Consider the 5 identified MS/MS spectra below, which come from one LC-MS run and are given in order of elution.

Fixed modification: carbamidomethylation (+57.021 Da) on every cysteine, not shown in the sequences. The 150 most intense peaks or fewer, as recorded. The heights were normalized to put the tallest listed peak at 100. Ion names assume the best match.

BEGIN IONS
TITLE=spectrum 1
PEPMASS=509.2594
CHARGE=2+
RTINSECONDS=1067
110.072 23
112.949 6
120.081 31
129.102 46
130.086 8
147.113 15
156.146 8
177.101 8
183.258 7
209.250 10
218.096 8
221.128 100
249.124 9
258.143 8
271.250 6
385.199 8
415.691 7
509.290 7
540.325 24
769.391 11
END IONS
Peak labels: 147.113 [y(1)], 540.325 [y(4)], 769.391 [y(6)], 385.199 [y(6)²⁺], 249.124 [b(2)], 129.102 [y(1)-H2O], 130.086 [y(1)-NH3], 258.143 [y(2)-NH3], 221.128 [a(2)], 110.072 [imm. H], 120.081 [imm. F]
Putative peptide: TFNDHKQK
Chance of being right: 90%
Alternative assignments: none in contention

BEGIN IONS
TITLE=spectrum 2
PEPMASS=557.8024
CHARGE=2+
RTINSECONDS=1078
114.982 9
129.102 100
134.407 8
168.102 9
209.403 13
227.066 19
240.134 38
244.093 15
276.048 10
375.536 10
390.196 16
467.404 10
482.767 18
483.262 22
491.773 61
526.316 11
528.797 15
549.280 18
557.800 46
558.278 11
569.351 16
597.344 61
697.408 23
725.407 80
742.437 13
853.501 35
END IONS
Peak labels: 390.196 [y(3)], 526.316 [b(4)], 597.344 [b(5)], 725.407 [b(6)], 853.501 [b(7)], 491.773 [b(8)²⁺], 244.093 [y(2)-H2O], 482.767 [b(8)-H2O²⁺], 483.262 [b(8)-NH3²⁺], 569.351 [a(5)], 697.408 [a(6)], 549.280 [precursor-NH3²⁺], 557.800 [precursor²⁺]
Putative peptide: RLQQAQKEN
Chance of being right: 99%
Alternative assignments: none in contention

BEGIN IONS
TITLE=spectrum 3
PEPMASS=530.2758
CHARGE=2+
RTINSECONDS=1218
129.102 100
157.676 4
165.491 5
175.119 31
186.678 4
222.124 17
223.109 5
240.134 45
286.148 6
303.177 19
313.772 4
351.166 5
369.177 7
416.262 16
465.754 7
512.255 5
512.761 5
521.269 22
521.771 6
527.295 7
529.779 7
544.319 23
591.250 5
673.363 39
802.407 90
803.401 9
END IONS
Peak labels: 175.119 [y(1)], 303.177 [y(2)], 416.262 [y(3)], 544.319 [y(4)], 673.363 [y(5)], 802.407 [y(6)], 465.754 [y(7)²⁺], 286.148 [y(2)-NH3], 527.295 [y(4)-NH3], 240.134 [b(2)-H2O], 369.177 [b(3)-H2O], 521.269 [precursor-H2O²⁺], 521.771 [precursor-H2O²⁺ M+1]
Putative peptide: EKEEQLQR
Chance of being right: 99%
Alternative assignments: none in contention

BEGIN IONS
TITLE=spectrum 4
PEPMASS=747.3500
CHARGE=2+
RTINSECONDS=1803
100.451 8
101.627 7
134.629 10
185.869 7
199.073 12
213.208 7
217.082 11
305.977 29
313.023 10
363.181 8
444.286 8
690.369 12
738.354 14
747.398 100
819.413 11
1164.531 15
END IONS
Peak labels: 363.181 [y(3)], 690.369 [y(6)], 819.413 [y(7)], 1164.531 [y(10)], 217.082 [b(2)], 199.073 [b(2)-H2O]
Putative peptide: ESLSEEEAQKMGR
Chance of being right: 90%
Alternative assignments: none in contention

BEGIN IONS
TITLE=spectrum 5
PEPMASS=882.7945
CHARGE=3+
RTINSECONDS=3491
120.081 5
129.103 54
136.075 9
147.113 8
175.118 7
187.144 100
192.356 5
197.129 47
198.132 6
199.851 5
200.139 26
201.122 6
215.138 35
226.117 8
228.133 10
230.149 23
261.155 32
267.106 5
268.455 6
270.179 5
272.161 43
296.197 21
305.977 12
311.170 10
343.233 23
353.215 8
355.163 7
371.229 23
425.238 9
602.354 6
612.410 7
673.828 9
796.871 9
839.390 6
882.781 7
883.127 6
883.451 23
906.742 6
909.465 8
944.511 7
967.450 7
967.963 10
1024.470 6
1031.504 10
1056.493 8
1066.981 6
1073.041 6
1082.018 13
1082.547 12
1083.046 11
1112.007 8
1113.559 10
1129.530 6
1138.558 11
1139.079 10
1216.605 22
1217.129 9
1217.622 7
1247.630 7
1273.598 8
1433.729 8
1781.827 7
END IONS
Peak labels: 147.113 [y(1)], 261.155 [y(2)], 602.354 [y(5)], 944.511 [y(8)], 673.828 [y(12)²⁺], 796.871 [y(14)²⁺], 967.450 [y(17)²⁺], 1031.504 [y(18)²⁺], 1082.018 [y(19)²⁺], 1138.558 [y(20)²⁺], 1216.605 [y(22)²⁺], 215.138 [b(2)], 272.161 [b(3)], 371.229 [b(4)], 129.103 [y(1)-H2O], 1073.041 [y(19)-H2O²⁺], 197.129 [b(2)-H2O], 353.215 [b(4)-H2O], 187.144 [a(2)], 343.233 [a(4)], 230.149 [TK internal], 270.179 [IGV internal], 198.132 [b(2)-H2O M+1]
Putative peptide: TIGVITKLDLMDEGTDARDVLENK
Chance of being right: 99%
Alternative assignments: none in contention

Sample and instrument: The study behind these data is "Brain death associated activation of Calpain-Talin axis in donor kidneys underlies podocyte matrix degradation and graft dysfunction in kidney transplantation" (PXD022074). Organism: Homo sapiens. Conditions of this sample: run type: fraction series; material: kidney cortex biopsy, pooled; fraction: gel slice 07. Protease used: trypsin. Mass spectrometer used: Q Exactive HF.